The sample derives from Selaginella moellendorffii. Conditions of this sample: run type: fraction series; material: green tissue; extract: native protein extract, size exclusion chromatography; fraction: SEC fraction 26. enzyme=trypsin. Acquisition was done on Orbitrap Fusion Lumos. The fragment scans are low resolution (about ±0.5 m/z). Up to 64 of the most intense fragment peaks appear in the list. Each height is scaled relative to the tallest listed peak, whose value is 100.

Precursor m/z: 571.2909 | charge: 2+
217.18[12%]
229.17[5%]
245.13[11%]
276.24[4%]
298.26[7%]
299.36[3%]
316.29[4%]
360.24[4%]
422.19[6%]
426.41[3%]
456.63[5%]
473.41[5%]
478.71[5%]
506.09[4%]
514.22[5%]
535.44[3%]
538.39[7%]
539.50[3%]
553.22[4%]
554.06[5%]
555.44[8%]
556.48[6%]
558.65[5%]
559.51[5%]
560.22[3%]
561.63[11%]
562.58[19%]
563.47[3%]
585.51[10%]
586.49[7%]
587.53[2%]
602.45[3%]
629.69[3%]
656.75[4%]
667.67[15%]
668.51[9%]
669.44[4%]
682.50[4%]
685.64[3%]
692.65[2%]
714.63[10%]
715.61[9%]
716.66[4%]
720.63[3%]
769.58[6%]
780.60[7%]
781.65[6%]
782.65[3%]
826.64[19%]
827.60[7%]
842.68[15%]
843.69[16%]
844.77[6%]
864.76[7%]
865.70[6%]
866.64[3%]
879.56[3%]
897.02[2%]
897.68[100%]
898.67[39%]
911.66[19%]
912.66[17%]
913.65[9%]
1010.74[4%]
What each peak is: [(217.18, "a2"), (245.13, "b2"), (298.26, "b3-H2O"), (316.29, "b3"), (535.44, "y5"), (562.58, "p-H2O^2"), (682.50, "y6"), (720.63, "b7"), (769.58, "y7"), (826.64, "y8"), (827.60, "y8 M+1"), (864.76, "b9"), (879.56, "y9-H2O"), (897.68, "y9"), (898.67, "y9 M+1"), (1010.74, "y10")]
Ranking: {"MIAGSFIGSMK": 0.99}
PTMs: none
Precursor error: +0.1 ppm
Backbone bonds with an ion: 8 of 10
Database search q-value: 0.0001
Protein's organism: Selaginella moellendorffii
Neutral mass: 1140.567 Da